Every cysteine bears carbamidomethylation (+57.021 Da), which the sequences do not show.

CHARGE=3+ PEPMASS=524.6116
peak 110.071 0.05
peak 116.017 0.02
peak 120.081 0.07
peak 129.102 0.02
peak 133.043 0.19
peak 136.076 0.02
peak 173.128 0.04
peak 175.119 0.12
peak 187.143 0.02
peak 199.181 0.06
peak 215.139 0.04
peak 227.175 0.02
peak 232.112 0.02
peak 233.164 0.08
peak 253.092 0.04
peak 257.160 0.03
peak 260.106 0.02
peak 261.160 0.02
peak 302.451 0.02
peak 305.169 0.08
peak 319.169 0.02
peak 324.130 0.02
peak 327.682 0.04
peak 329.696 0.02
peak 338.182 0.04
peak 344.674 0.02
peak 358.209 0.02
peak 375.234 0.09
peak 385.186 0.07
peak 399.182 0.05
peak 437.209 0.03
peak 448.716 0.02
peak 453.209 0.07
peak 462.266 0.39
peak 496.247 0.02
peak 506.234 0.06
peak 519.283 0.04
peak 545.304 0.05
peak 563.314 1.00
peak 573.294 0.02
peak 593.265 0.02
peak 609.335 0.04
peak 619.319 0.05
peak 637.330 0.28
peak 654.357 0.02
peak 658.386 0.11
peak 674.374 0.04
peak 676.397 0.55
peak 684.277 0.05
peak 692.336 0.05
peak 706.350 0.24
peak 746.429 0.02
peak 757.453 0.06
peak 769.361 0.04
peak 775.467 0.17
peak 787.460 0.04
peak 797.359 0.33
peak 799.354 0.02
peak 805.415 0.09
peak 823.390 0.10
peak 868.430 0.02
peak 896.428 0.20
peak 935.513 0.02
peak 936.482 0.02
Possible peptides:
1. SLHDALCVLTSTVR (99%)
PTMs: only the fixed ones; Chemical formula: C66H114N20O22S; Monoisotopic mass: 1570.8137 Da; Mass error: -0.5 ppm; Bonds covered: 9 of 13; Neutral mass: 1570.813 Da; Stretches of unproven order: S1-H3, A5-L6, T12-V13
Matched peaks:
peak 110.071 0.05 = imm. H
peak 116.017 0.02 = ?
peak 120.081 0.07 = ?
peak 129.102 0.02 = ?
peak 133.043 0.19 = imm. C(cam)
peak 136.076 0.02 = ?
peak 173.128 0.04 = a(2)+
peak 175.119 0.12 = y(1)+
peak 187.143 0.02 = internal LT-CO
peak 199.181 0.06 = ?
peak 215.139 0.04 = internal LT
peak 227.175 0.02 = ?
peak 232.112 0.02 = internal CV-CO
peak 233.164 0.08 = ?
peak 253.092 0.04 = internal HD
peak 257.160 0.03 = y(2)-NH3+
peak 260.106 0.02 = internal CV
peak 261.160 0.02 = ?
peak 302.451 0.02 = ?
peak 305.169 0.08 = ?
peak 319.169 0.02 = b(6)++
peak 324.130 0.02 = internal HDA
peak 327.682 0.04 = ?
peak 329.696 0.02 = y(6)-H2O++
peak 338.182 0.04 = b(3)+
peak 344.674 0.02 = ?
peak 358.209 0.02 = y(3)-NH3+
peak 375.234 0.09 = y(3)+
peak 385.186 0.07 = ?
peak 399.182 0.05 = b(7)++
peak 437.209 0.03 = ?
peak 448.716 0.02 = b(8)++
peak 453.209 0.07 = b(4)+
peak 462.266 0.39 = y(4)+
peak 496.247 0.02 = ?
peak 506.234 0.06 = b(5)-H2O+
peak 519.283 0.04 = ?
peak 545.304 0.05 = y(5)-H2O+
peak 563.314 1.00 = y(5)+
peak 573.294 0.02 = ?
peak 593.265 0.02 = ?
peak 609.335 0.04 = a(6)+
peak 619.319 0.05 = b(6)-H2O+
peak 637.330 0.28 = b(6)+
peak 654.357 0.02 = ?
peak 658.386 0.11 = y(6)-H2O+
peak 674.374 0.04 = ?
peak 676.397 0.55 = y(6)+
peak 684.277 0.05 = ?
peak 692.336 0.05 = ?
peak 706.350 0.24 = ?
peak 746.429 0.02 = ?
peak 757.453 0.06 = y(7)-H2O+
peak 769.361 0.04 = a(7)+
peak 775.467 0.17 = y(7)+
peak 787.460 0.04 = ?
peak 797.359 0.33 = b(7)+
peak 799.354 0.02 = ?
peak 805.415 0.09 = ?
peak 823.390 0.10 = ?
peak 868.430 0.02 = a(8)+
peak 896.428 0.20 = b(8)+
peak 935.513 0.02 = ?
peak 936.482 0.02 = ?

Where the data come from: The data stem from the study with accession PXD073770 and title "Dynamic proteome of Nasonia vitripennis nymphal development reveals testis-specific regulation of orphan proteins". Sample organism: Nasonia vitripennis. Proteomic profiling of heads, legs and testes of Nasonia vitripennis males across four successive pupal stages (white, red-eyed white, bicolor, black nymph), with a focus on testis differentiation. Each tissue and stage was sampled as three independent pools of 64 wasps. Digest: trypsin. Spectra were acquired on Q Exactive HF.